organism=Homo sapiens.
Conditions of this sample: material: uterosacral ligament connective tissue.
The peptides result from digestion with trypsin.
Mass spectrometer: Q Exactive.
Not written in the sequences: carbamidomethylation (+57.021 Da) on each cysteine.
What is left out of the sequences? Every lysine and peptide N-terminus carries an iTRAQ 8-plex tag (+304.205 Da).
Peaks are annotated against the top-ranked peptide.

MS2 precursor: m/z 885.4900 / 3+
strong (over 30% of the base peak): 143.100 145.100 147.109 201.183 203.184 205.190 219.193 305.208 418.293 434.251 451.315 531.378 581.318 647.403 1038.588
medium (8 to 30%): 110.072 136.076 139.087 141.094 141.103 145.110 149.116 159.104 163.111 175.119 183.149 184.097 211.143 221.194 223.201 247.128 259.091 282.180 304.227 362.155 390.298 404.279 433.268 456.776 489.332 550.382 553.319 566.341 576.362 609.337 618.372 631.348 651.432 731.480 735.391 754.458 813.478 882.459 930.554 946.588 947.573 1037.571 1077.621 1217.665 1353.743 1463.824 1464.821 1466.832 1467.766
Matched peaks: 451.315 (y1 +K), 550.382 (y2 +V), 651.432 (y3 +T), 1464.821 (y11), 418.293 (b1 +L), 531.378 (b2 +I), 947.573 (b6), 390.298 (a1), 305.208 (tag ion)
Top hit: LISLTDENALSGNEELTVK (prob. 90%)
Modified residues: only the fixed ones | Theoretical neutral mass: 2653.4635 Da | Explained intensity: 22% | Bonds covered: 7 of 18 | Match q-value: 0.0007 | Protein match: Endoplasmin (HSP90B1, P14625) | Taxon: Homo sapiens | Precursor neutral mass: 2653.448 Da